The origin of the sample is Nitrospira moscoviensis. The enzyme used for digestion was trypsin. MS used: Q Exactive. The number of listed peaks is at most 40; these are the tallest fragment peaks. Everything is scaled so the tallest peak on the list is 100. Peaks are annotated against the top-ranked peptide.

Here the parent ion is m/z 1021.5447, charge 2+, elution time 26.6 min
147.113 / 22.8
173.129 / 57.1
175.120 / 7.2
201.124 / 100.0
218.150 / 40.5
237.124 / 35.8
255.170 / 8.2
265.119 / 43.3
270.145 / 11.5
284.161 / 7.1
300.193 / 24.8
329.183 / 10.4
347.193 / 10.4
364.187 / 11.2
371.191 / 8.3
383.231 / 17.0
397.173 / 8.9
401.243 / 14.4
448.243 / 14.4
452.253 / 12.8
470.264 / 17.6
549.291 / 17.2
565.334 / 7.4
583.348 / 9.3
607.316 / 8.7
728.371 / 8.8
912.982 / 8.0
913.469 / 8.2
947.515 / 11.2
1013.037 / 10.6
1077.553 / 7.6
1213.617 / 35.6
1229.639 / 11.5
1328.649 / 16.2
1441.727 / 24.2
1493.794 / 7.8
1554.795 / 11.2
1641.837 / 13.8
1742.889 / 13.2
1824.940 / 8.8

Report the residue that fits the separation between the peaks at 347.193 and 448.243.
A residue mass of 101.048, that of threonine (T), matches the observed gap of 101.050.

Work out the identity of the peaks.
y1: 147.113
a2: 173.129
b2: 201.124
y2: 218.150
b3: 300.193
y3-H2O: 329.183
y3: 347.193
b4-H2O: 383.231
b4: 401.243
y4: 448.243
b5-H2O: 470.264
y5: 549.291
b6-H2O: 583.348
y10++: 607.316
b16++: 912.982
y8: 947.515
prec-NH3++: 1013.037
b10-H2O: 1077.553
y10: 1213.617
y11: 1328.649
y12: 1441.727
b13: 1493.794
y13: 1554.795
y14: 1641.837
y15: 1742.889
b16: 1824.940

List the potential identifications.
SLVTSLLDHERIETTEAK
Confidence: very high